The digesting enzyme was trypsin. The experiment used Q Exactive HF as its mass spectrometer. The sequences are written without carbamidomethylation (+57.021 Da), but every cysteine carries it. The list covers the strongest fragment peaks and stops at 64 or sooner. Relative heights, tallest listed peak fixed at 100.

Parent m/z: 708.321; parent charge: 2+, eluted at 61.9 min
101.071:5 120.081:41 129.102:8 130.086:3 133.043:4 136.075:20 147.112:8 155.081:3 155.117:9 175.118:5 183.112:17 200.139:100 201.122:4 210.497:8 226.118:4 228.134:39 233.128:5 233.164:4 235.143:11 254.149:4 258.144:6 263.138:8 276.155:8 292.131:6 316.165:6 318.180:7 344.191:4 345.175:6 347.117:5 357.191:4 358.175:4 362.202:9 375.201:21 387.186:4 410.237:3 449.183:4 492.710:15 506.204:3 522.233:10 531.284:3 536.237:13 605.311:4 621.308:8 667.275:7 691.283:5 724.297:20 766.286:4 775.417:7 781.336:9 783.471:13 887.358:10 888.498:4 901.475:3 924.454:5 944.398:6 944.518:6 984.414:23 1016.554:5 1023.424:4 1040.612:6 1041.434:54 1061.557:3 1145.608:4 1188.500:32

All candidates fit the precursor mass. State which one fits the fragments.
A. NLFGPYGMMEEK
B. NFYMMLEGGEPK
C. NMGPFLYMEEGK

It is A, NLFGPYGMMEEK. In terms of matched b and y ions, the counts are 12 for A, 1 for B and 1 for C.

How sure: high, 99%
Fragment ions:
147.112 y1+
276.155 y2+
536.237 y4+
667.275 y5+
724.297 y6+
887.358 y7+
984.414 y8+
492.710 y8++
1041.434 y9+
1188.500 y10+
228.134 b2+
375.201 b3+
129.102 y1-H2O+
130.086 y1-NH3+
258.144 y2-H2O+
387.186 y3-H2O+
1023.424 y9-H2O+
357.191 b3-H2O+
358.175 b3-NH3+
200.139 a2+
155.081 internal GP
318.180 internal LFG
449.183 internal PYGM
120.081 imm(F)
136.075 imm(Y)